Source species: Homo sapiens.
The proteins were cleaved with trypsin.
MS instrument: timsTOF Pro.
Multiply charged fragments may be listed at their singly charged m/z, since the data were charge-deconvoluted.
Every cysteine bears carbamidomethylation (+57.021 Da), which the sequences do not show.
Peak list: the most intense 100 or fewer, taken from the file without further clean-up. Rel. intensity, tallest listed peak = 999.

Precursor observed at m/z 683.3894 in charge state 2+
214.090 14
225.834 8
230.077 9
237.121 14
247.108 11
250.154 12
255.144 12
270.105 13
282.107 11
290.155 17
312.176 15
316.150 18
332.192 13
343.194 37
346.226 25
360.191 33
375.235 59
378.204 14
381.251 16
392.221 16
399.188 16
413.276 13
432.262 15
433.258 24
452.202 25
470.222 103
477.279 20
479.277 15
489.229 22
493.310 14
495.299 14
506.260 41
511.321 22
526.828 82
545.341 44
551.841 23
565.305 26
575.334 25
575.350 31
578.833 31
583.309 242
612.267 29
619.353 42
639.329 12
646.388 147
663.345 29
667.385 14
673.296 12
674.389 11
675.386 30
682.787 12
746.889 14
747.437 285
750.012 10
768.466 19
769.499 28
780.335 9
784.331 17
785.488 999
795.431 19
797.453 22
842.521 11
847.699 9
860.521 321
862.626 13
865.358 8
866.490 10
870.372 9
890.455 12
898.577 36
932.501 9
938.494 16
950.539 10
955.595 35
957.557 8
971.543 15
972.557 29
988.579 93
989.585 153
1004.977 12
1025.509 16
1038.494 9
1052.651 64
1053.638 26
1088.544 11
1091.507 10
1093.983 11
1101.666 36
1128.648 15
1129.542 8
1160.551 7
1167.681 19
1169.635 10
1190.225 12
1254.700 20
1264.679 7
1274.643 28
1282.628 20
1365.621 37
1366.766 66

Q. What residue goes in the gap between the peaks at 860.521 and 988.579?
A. The residue mass of glutamine (Q) is 128.059, which matches the gap of 128.058.

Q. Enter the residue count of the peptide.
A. 12 residues in total.

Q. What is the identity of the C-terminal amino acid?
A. R = arginine.

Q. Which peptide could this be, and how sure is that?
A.
1. YTIQLTTLSGLR (98%)

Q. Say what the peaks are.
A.
mz,ion
237.12,a(2)
247.11,b(2)-H2O
360.19,b(3)-H2O
378.20,b(3)
432.26,y(4)
489.23,b(4)-NH3
506.26,b(4)
545.34,y(5)
619.35,b(5)
646.39,y(6)
674.39,precursor-H2O++
747.44,y(7)
860.52,y(8)
971.54,y(9)-NH3
988.58,y(9)
1101.67,y(10)

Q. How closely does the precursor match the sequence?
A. The theoretical m/z is 683.3905, which gives an error of -1.5 ppm.

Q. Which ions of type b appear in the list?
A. b3, b4 and b5.